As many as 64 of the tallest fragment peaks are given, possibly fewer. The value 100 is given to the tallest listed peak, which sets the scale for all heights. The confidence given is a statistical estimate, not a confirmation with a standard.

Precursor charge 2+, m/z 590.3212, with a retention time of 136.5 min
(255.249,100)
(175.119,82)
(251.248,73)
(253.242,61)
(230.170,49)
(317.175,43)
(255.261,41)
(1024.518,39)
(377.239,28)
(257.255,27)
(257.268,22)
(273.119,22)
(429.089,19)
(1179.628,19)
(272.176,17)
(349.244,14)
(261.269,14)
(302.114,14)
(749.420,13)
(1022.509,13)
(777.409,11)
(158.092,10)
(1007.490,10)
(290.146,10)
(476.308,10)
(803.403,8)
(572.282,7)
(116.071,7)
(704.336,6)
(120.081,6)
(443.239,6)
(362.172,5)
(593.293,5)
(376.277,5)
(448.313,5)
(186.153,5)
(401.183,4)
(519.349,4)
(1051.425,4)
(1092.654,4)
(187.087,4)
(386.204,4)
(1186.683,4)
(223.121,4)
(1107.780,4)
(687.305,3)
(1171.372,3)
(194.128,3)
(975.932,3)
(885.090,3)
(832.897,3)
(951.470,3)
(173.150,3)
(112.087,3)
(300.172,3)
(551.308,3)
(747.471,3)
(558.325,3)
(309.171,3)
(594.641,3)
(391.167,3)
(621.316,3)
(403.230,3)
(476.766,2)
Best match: (+229.16)-FVDWIDR (prob. 98%)
Theoretical neutral mass: 1178.6287 Da; Mass error: -0.7 ppm; Cleavages seen: 5 of 6; Species: Cyprinodon variegatus; Measured neutral mass: 1178.628 Da
Fragment annotation: 112.09 is immonium R-NH3, 120.08 is immonium F, 158.09 is y1-NH3, 175.12 is y1, 230.17 is whole tag, 273.12 is y2-NH3, 290.15 is y2, 349.24 is a1, 377.24 is b1, 386.20 is y3-NH3, 401.18 is internal VDW, 403.23 is y3, 448.31 is a2, 476.31 is b2, 572.28 is y4-NH3, 687.31 is y5-NH3, 704.34 is y5, 749.42 is a4, 777.41 is b4, 803.40 is y6, 1179.63 is precursor

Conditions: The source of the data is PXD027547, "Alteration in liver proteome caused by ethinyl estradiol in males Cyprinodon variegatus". The sample material stems from Cyprinodon variegatus. Liver proteins extracted in urea/thiourea/CHAPS by sonication, acetone precipitated, trypsin digested, TMT10-plex labelled, pooled, high-pH reversed-phase fractionated into 8 fractions; nanoLC (EASY-nLC) ESI-MS/MS on LTQ Orbitrap Elite. Proteolytic enzyme: trypsin. Instrument: LTQ Orbitrap Elite.